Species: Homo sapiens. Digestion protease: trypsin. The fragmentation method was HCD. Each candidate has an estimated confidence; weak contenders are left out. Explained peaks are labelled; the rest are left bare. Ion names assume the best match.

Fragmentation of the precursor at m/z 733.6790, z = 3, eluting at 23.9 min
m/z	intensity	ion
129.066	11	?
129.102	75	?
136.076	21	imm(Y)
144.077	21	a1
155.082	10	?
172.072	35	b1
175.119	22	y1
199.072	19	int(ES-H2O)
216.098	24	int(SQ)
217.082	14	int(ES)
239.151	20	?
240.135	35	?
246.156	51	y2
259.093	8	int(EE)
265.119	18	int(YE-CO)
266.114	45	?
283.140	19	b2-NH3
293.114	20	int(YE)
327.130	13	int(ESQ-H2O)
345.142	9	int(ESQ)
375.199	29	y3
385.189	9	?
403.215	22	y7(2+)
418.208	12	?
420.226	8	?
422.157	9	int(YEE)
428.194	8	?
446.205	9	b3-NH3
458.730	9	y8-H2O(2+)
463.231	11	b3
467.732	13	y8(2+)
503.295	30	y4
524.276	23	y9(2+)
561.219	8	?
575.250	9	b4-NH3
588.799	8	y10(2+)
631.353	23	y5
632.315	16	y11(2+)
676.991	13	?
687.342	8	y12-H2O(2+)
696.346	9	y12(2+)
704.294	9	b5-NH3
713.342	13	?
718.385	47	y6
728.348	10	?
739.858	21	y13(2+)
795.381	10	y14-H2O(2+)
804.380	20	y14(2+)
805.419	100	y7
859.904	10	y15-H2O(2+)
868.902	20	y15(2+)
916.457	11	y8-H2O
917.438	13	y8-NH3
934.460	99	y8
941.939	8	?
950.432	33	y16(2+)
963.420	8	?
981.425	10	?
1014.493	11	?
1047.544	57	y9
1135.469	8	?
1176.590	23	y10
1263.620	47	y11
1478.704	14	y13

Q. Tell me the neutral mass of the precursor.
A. Result 2198.015 Da; calc: (m/z − 1.00728) × 3.

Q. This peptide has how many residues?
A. 18 residues in total.

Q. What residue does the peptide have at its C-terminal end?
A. R, arginine.

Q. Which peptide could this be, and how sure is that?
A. [Carbamyl]-QKYEESQSELESSQKEAR
How sure: high
Lower-ranked matches: none found